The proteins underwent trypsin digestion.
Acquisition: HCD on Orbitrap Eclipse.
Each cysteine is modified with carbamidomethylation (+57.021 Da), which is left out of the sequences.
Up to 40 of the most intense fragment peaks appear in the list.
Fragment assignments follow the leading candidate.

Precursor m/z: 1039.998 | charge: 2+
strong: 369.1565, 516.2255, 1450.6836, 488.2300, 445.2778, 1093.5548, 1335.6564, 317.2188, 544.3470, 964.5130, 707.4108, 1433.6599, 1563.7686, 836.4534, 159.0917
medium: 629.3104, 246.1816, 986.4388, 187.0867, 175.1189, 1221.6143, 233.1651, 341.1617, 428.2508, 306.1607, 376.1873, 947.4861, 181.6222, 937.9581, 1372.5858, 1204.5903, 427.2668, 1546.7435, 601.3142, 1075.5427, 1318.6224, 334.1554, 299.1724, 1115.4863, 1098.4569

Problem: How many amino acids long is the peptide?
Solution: 17 amino acid residues.

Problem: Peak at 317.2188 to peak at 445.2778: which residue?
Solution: For a gap of 128.0590, the match is glutamine (Q), with residue mass 128.0586.

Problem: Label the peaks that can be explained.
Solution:
- b3, 369.1565
- b4, 516.2255
- y12, 1450.6836
- a4, 488.2300
- y4, 445.2778
- y9, 1093.5548
- y11, 1335.6564
- y3, 317.2188
- y5, 544.3470
- y8, 964.5130
- y6, 707.4108
- y12-NH3, 1433.6599
- y13, 1563.7686
- y7, 836.4534
- W immonium, 159.0917
- b5, 629.3104
- y2, 246.1816
- b8, 986.4388
- y10, 1221.6143
- a3, 341.1617
- y4-NH3, 428.2508
- internal WF-CO, 306.1607
- internal FID, 376.1873
- y8-NH3, 947.4861
- b11, 1372.5858
- y10-NH3, 1204.5903
- y4-H2O, 427.2668
- y13-NH3, 1546.7435
- a5, 601.3142
- y9-H2O, 1075.5427
- y11-NH3, 1318.6224
- internal WF, 334.1554
- internal VQA, 299.1724
- b9, 1115.4863
- b9-NH3, 1098.4569

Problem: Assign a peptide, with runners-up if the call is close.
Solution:
1. (-17.03)-QAWFIDNQEQEYVQAVK 0.99

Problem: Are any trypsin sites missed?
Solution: No missed sites.

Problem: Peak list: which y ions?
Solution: y2, y3, y4, y5, y6, y7, y8, y9, y10, y11, y12 and y13.

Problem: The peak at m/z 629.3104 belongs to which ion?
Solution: The peak at m/z 629.3104 comes from b5, that is, the first 5 residues (QAWFI), charge 1+.